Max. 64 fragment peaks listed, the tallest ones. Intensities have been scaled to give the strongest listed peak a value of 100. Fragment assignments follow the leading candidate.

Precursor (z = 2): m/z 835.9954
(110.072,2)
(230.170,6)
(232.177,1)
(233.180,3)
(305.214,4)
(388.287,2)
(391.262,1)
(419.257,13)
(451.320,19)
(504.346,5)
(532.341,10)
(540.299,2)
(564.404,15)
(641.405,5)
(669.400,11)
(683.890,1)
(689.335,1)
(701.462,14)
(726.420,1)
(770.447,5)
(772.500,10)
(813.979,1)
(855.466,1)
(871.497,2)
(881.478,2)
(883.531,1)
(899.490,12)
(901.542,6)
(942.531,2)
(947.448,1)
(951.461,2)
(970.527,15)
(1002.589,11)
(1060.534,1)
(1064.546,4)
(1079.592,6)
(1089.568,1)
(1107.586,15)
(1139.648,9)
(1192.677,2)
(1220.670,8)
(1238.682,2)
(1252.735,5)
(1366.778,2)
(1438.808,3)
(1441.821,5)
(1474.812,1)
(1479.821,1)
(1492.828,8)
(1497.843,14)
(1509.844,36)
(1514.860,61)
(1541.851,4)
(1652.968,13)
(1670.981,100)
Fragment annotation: 451.320 = y1 | 564.404 = y2 | 701.462 = y3 | 772.500 = y4 | 901.542 = y5 | 1002.589 = y6 | 1139.648 = y7 | 1252.735 = y8 | 419.257 = b1 | 532.341 = b2 | 669.400 = b3 | 770.447 = b4 | 899.490 = b5 | 970.527 = b6 | 1107.586 = b7 | 1220.670 = b8 | 883.531 = y5-H2O | 881.478 = b5-H2O | 1089.568 = b7-H2O | 391.262 = a1 | 504.346 = a2 | 641.405 = a3 | 871.497 = a5 | 942.531 = a6 | 1079.592 = a7 | 1192.677 = a8 | 1670.981 = precursor | 110.072 = immonium H | 305.214 = intact tag
Suggested sequence: (tmtpro)-NLHTEAHLK(tmtpro), probability 0.99
Mods: a TMTpro tag on the N-terminus and a TMTpro tag on K9 | Precursor mass error: +0.1 ppm | Intensity explained: 63% | Backbone bonds with an ion: 8 of 8 | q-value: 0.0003 | Source protein: Titin (TTN, A0A9F5I8Y1) | Protein's organism: Python bivittatus | Neutral mass: 1669.976 Da | Order taken from the database: none

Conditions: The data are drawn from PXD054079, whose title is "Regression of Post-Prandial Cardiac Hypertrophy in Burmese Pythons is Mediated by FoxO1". Organism: Python bivittatus. Ventricle lysed in SDS buffer, reduced/alkylated, SP3 digestion with Lys-C/trypsin, TMTpro 16-plex labelling, high-pH reversed-phase fractionation into 12 fractions, nano C18 LC on Q Exactive HF-X, HCD MS2 data-dependent top-15. Conditions of this sample: material: heart ventricle tissue; mixed: pooled feeding timepoints (TMT multiplex). The protein sample was treated with trypsin for digestion. The mass spectrometer was Q Exactive HF-X. The software merged each recognised isotope cluster into one peak at charge 1.